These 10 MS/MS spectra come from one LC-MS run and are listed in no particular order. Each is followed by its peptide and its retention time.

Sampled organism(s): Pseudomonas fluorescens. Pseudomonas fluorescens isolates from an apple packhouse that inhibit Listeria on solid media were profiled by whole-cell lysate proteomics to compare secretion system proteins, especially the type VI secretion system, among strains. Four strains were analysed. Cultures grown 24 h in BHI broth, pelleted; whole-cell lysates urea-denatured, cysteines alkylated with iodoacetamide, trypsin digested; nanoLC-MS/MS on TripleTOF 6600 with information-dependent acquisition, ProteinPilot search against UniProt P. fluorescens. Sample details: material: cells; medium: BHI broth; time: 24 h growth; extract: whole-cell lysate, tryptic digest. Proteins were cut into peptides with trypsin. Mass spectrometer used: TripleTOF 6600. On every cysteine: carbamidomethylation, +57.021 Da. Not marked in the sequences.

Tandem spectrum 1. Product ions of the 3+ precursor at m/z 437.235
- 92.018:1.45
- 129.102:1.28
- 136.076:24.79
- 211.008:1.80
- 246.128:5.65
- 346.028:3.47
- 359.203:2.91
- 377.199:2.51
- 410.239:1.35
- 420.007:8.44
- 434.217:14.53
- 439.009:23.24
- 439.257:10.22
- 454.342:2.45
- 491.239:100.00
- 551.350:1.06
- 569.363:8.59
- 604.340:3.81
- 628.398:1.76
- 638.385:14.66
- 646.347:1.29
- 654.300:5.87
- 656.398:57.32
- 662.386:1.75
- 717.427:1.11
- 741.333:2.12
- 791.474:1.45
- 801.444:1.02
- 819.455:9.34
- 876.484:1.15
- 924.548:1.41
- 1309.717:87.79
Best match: KIIVDSYGGMAR - 99%
Ions assigned:
y3	377.199
y4	434.217
y5	491.239
y5²⁺	246.128
y6	654.300
y7	741.333
b4	454.342
b5	569.363
b6	656.398
b7	819.455
b7²⁺	410.239
b8	876.484
b5-H2O	551.350
b6-H2O	638.385
b7-H2O	801.444
a6	628.398
imm. Y	136.076
RT: 51.0 min

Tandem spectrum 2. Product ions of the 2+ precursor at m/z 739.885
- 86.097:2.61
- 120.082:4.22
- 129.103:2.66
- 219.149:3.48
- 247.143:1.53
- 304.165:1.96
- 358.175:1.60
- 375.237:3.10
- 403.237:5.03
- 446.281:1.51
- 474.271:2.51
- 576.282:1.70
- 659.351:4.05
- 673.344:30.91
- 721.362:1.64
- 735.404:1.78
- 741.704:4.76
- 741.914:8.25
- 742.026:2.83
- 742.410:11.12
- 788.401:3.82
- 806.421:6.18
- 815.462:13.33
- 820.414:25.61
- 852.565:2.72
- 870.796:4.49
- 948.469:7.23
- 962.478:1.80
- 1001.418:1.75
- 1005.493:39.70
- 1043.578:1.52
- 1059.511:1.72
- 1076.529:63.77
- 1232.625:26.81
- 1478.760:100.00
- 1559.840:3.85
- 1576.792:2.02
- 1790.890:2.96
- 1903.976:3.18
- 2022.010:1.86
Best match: FVGVAGQFPCQIR - 99%
Ions assigned:
y5	673.344
y6	820.414
y7	948.469
y8	1005.493
y9	1076.529
y11	1232.625
b2	247.143
b3	304.165
b4	403.237
b5	474.271
b7	659.351
b8	806.421
y9-NH3	1059.511
b8-H2O	788.401
a2	219.149
a4	375.237
parent	1478.760
imm. L/I	86.097
imm. F	120.082
RT: 72.5 min

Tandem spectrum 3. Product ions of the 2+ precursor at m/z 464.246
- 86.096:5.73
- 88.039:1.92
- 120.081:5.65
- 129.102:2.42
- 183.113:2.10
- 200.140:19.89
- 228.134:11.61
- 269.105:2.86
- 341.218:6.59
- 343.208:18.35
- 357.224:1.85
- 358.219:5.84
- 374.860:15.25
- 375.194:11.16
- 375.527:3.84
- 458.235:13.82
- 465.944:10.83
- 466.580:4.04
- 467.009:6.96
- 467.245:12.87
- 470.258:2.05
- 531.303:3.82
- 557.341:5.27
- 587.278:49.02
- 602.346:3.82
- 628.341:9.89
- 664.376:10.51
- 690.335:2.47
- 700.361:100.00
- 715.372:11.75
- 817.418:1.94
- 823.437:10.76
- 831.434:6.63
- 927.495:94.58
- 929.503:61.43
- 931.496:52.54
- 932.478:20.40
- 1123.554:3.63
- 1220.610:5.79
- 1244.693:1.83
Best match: NLLEDPAR - 99%
Ions assigned:
y3	343.208
y4	458.235
y5	587.278
y6	700.361
b2	228.134
b3	341.218
b4	470.258
a2	200.140
imm. L/I	86.096
imm. D	88.039
RT: 46.1 min

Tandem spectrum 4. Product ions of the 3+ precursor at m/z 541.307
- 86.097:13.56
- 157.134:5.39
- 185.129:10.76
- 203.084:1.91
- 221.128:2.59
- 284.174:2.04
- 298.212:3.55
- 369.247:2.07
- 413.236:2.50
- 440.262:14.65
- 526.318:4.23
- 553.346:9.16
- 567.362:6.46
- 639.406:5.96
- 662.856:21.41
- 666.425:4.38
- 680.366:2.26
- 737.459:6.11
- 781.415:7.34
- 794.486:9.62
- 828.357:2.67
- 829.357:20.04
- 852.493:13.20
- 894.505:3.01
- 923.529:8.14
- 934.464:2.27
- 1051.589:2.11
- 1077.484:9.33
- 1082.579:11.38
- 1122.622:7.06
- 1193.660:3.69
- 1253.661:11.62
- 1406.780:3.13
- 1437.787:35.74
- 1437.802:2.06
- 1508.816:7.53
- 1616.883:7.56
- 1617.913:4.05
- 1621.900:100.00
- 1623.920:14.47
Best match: LAIAMAQEGGIGIIHK - 99%
Ions assigned:
y2	284.174
y5	567.362
y7	737.459
y8	794.486
y9	923.529
y10	1051.589
y11	1122.622
y12	1253.661
y13²⁺	662.856
y14	1437.787
y15	1508.816
b2	185.129
b3	298.212
b4	369.247
a2	157.134
parent	1621.900
imm. L/I	86.097
Probable co-eluting peptide: ILDALLPPAR/2 at m/z 539.83, with b4 413.236, y4 440.262, y5 553.346, b6 639.406, y6 666.425, y8 852.493
RT: 74.3 min

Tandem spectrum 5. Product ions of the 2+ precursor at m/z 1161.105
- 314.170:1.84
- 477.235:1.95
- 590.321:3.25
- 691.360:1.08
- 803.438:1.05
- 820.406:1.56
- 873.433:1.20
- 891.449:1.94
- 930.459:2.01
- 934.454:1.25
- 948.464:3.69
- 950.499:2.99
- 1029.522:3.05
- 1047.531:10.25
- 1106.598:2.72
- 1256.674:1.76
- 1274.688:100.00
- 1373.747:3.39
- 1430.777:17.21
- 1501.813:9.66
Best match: LAEIYTEAGVPAGVFNVLTGSGR - 99%
Ions assigned:
y5	477.235
y8	803.438
y9	950.499
y11	1106.598
y13	1274.688
y14	1373.747
y15	1430.777
y16	1501.813
b3	314.170
b5	590.321
b6	691.360
b7	820.406
b8	891.449
b9	948.464
b10	1047.531
y13-H2O	1256.674
b8-H2O	873.433
b9-H2O	930.459
b10-H2O	1029.522
RT: 102.0 min

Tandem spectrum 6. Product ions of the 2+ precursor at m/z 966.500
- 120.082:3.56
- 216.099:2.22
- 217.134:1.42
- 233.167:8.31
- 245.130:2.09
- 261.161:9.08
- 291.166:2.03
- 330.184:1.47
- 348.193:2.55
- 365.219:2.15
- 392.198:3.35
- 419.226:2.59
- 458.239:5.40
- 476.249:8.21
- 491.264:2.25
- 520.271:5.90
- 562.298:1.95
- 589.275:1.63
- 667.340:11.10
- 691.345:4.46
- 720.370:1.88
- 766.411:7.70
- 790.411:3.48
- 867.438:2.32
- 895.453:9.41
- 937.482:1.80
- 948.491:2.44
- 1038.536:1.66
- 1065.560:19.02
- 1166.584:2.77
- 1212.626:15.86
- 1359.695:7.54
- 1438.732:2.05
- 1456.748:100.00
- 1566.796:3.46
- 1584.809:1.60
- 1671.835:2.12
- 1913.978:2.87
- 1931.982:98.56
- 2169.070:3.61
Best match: FLSQPFFVAEVFTGASGK - 99%
Ions assigned:
y3	291.166
y5	419.226
y6	520.271
y7	667.340
y8	766.411
y9	895.453
y11	1065.560
y12	1212.626
y13	1359.695
y14	1456.748
y15	1584.809
y16	1671.835
b2	261.161
b3	348.193
b4	476.249
b6	720.370
b7	867.438
b10	1166.584
y14-H2O	1438.732
y15-H2O	1566.796
b3-H2O	330.184
b4-H2O	458.239
b8-H2O	948.491
a2	233.167
parent	1931.982
int SQ	216.099
int PF-CO	217.134
int PF	245.130
int PFF	392.198
int PFFV	491.264
int PFFVAE	691.345
imm. F	120.082
RT: 107.3 min

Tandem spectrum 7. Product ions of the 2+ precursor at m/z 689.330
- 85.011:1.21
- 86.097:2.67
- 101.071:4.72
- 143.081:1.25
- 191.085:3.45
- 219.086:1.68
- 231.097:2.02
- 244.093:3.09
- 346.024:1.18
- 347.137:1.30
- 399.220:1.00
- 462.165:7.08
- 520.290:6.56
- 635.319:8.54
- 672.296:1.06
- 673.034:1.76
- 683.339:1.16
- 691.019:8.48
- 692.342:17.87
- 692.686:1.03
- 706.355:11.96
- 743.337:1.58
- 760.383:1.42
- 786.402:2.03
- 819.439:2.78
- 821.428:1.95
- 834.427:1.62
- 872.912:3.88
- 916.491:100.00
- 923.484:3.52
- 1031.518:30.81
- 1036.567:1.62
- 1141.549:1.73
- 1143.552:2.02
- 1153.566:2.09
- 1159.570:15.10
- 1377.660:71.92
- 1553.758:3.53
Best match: SMQDPLADMLTR - 99%
Ions assigned:
y4	520.290
y5	635.319
y6	706.355
y7	819.439
y8	916.491
y9	1031.518
y10	1159.570
b3	347.137
b4	462.165
b6	672.296
b7	743.337
a2	191.085
int QD	244.093
imm. L/I	86.097
imm. Q	101.071
RT: 84.1 min

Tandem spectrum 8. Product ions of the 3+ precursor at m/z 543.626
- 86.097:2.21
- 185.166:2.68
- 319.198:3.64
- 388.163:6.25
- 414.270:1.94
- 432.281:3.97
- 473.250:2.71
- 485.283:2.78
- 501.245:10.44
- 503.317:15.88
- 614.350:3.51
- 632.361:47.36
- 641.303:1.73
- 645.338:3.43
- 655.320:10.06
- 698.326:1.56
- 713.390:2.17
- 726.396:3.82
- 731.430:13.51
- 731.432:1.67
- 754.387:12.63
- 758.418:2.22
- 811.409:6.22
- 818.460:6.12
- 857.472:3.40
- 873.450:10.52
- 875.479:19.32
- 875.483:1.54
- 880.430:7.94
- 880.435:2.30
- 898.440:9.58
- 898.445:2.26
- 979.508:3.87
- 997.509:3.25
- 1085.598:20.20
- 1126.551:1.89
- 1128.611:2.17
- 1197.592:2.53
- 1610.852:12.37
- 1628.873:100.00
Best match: YSHIPGVGSVEAITAK - 99%
Ions assigned:
y3	319.198
y4	432.281
y5	503.317
y6	632.361
y7	731.430
y8	818.460
y9	875.483
b3	388.163
b4	501.245
b6	655.320
b7	754.387
b8	811.409
b9	898.440
b10	997.509
b11	1126.551
b12	1197.592
y4-H2O	414.270
y6-H2O	614.350
y9-H2O	857.472
b9-H2O	880.430
b10-H2O	979.508
a4	473.250
a7	726.396
parent	1628.873
imm. L/I	86.097
RT: 66.2 min

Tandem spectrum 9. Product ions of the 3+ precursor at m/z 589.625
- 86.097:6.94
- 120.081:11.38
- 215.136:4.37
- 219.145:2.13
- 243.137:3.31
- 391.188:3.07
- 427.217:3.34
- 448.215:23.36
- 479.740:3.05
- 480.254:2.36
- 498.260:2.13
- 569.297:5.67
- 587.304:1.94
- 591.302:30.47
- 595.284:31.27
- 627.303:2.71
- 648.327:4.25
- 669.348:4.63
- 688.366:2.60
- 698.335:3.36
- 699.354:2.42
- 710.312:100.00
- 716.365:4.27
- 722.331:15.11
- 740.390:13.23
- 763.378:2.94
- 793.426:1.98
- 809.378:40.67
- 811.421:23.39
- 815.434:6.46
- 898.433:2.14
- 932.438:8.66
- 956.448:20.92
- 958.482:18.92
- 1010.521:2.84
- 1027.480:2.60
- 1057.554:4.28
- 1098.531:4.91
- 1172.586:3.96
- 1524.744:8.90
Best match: IEPSLEAAFVDFGSER - 99%
Ions assigned:
y3	391.188
y4	448.215
y5	595.284
y6	710.312
y7	809.378
y8	956.448
y9	1027.480
y10	1098.531
y14	1524.744
b2	243.137
b4	427.217
b6	669.348
b7	740.390
b8	811.421
b9	958.482
b10	1057.554
b11	1172.586
a2	215.136
int PSLEA	498.260
int PSLEAA	569.297
imm. L/I	86.097
imm. F	120.081
RT: 94.0 min

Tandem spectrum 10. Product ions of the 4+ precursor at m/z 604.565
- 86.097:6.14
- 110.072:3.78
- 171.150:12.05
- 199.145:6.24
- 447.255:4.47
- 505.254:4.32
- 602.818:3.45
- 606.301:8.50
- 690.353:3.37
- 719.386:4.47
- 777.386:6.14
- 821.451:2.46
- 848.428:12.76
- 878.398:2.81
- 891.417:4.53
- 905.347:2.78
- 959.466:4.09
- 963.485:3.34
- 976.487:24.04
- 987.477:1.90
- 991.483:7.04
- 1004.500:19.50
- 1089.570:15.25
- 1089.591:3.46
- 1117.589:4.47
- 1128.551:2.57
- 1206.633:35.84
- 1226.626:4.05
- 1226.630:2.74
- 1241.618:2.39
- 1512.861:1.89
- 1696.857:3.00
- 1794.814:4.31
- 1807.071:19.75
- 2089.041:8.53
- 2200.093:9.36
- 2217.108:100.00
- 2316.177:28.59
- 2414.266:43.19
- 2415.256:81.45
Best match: VVQEDRFTTIHIQELTCVAR - 99%
Ions assigned:
y4	505.254
y5	606.301
y6	719.386
y7	848.428
y8	976.487
y9	1089.570
y10	1226.630
y17	2089.041
y18	2217.108
y19	2316.177
b2	199.145
b14	1696.857
y8-NH3	959.466
y18-NH3	2200.093
a2	171.150
parent	2415.256
imm. L/I	86.097
imm. H	110.072
RT: 75.5 min